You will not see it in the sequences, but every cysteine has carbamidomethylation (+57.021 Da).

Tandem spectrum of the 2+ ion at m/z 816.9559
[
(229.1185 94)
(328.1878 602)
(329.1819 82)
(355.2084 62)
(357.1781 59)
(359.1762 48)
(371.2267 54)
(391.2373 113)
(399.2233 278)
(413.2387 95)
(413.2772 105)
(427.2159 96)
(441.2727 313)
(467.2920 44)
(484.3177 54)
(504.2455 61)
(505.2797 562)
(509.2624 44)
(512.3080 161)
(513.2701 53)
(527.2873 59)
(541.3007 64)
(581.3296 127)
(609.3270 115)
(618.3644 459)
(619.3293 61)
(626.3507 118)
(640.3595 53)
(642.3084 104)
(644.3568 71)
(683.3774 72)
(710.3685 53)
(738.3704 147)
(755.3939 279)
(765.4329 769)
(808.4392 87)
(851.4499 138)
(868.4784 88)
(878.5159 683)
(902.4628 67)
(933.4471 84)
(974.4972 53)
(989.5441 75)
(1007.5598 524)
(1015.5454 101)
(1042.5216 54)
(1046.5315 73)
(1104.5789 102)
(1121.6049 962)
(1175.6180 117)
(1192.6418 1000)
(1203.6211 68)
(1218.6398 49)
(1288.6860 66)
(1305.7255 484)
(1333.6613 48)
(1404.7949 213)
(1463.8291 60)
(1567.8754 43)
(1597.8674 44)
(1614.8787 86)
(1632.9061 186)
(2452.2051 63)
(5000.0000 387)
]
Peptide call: LDVLANELFINMLK
Confidence: 99%
Other candidates: n/a
Chemical formula: C75H125N17O21S
Calculated monoisotopic mass: 1631.8957 Da
Error: +1.0 ppm
Matched intensity: 80%
Bond coverage: 10 of 13
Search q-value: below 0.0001
Measured neutral mass: 1631.897 Da
Residues whose order the peaks leave open: L1-D2, M12-K14
Marked peaks: {"229.1185": "b2", "328.1878": "b3", "357.1781": "internal NEL", "359.1762": "internal INM", "391.2373": "y3", "399.2233": "internal DVLA", "413.2772": "a4", "441.2727": "b4", "504.2455": "internal NELF", "505.2797": "y4", "512.3080": "b5", "609.3270": "b6-NH3", "618.3644": "y5", "626.3507": "b6", "644.3568": "y11-H2O++", "738.3704": "b7-NH3", "755.3939": "b7", "765.4329": "y6", "808.4392": "precursor-NH3++", "851.4499": "b8-NH3", "868.4784": "b8", "878.5159": "y7", "989.5441": "y8-H2O", "1007.5598": "y8", "1015.5454": "b9", "1104.5789": "y9-NH3", "1121.6049": "y9", "1175.6180": "y10-NH3", "1192.6418": "y10", "1288.6860": "y11-NH3", "1305.7255": "y11", "1404.7949": "y12", "1632.9061": "precursor"}

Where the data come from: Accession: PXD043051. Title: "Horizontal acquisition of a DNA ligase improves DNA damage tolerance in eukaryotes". Sample: Adineta vaga. Recorded for this sample: material: whole animal soluble protein extract. Digested with trypsin. These spectra were measured on timsTOF Pro.